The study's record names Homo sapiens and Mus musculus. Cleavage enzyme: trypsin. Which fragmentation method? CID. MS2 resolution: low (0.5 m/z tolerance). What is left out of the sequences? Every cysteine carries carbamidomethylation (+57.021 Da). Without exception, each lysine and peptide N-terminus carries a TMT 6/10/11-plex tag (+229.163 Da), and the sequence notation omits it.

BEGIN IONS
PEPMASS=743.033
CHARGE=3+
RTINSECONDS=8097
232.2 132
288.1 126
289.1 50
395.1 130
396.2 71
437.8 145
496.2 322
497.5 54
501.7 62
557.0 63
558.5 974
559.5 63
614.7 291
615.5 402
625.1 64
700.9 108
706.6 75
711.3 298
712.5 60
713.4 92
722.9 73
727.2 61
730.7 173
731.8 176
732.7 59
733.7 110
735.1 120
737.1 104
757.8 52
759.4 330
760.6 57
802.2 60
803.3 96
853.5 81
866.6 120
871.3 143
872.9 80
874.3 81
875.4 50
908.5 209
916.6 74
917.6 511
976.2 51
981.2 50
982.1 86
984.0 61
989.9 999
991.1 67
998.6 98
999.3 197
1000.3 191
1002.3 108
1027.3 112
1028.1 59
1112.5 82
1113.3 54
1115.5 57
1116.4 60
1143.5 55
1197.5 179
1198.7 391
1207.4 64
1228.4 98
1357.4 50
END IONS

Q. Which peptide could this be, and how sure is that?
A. DCNLAAQLLQCSQTYGR
Assignment confidence: confident, 99%

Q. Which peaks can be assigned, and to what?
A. 989.9 [b15-H2O 2+ or b15-NH3 2+], 558.5 [b8 2+], 759.4 [b11 2+], 496.2 [y4], 711.3 [y6], 614.7 [b9 2+], 999.3 [y8], 437.8 [b6 2+], 871.3 [y7], 232.2 [y2], 395.1 [y3], 866.6 [b13 2+], 1027.3 [b16 2+], 1002.3 [b7], 737.1 [precursor-H2O 3+], 998.6 [b15 2+], 803.3 [b5], 1112.5 [y9], 874.3 [b6], 557.0 [y9 2+], 712.5 [y6 M+1], 1115.5 [b8], 1113.3 [y9 M+1], 875.4 [b6 M+1]

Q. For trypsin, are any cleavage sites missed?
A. No, none.

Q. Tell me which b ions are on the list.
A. b5, b6, b7, b8, b9, b11, b13, b15 and b16.